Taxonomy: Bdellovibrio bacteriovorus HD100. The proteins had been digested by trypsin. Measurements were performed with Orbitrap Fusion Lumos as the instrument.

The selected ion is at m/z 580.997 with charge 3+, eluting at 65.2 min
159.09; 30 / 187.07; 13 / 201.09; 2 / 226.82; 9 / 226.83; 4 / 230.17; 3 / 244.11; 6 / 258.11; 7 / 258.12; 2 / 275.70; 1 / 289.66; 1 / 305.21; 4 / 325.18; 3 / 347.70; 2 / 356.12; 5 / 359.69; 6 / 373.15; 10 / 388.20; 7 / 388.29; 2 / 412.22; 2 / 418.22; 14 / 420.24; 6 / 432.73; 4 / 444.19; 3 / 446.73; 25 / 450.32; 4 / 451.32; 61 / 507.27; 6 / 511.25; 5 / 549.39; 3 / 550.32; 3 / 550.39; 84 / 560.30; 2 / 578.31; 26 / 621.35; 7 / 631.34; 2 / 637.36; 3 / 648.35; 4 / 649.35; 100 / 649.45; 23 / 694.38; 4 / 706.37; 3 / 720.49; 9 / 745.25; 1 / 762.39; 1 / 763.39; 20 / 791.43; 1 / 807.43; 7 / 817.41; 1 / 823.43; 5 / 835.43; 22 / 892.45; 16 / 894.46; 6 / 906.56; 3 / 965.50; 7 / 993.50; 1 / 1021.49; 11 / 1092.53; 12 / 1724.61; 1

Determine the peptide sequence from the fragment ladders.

The neutral mass calculated from the precursor m/z 580.997 and charge 3+ is 1739.969 Da.

Reading the y ions from the C-terminus, with water plus a proton (19.018) as the start:
y1 451.32: +432.30 = K(+304.21)
y2 550.39: +99.07 = V
y3 649.45: +99.06 = V
y4 720.49: +71.04 = A
y ion 906.56: +186.07 = a gap that could be W, or A + D, or E + G
Delta (MH+ - last y): 834.42 = a stretch that the mass alone does not identify

b ions, from the N-terminus, starting at a proton (1.007):
b1 420.24: +419.23 = D with the terminal +304.21
b2 507.27: +87.03 = S
b3 578.31: +71.04 = A
b4 649.35: +71.04 = A
b5 835.43: +186.08 = W
b6 892.45: +57.02 = G
b7 1021.49: +129.04 = E
b8 1092.53: +71.04 = A
Whole peptide (MH+, less water) minus the last b ion: 630.44 = a stretch that the mass alone does not identify

The peptide in the match is [+304.2071]-DSAAWGEAVVK[+304.2071], at 1739.970 Da by calculation.

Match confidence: 0.99
Assignments: 649.35: b4 | 550.39: y2 | 451.32: y1 | 159.09: W immonium | 578.31: b3 | 649.45: y3 | 835.43: b5 | 892.45: b6 | 187.07: internal-GE | 1092.53: b8 | 1021.49: b7 | 373.15: internal-WGE | 720.49: y4 | 621.35: a4 | 258.11: internal-GEA | 807.43: a5 | 420.24: b1 | 244.11: internal-WG | 507.27: b2 | 305.21: cleaved tag | 550.32: a3 | 444.19: internal-AWGE | 906.56: y6 | 560.30: b3-H2O | 258.12: internal-AW | 201.09: internal-EA | 631.34: b4-H2O | 275.70: y2^2+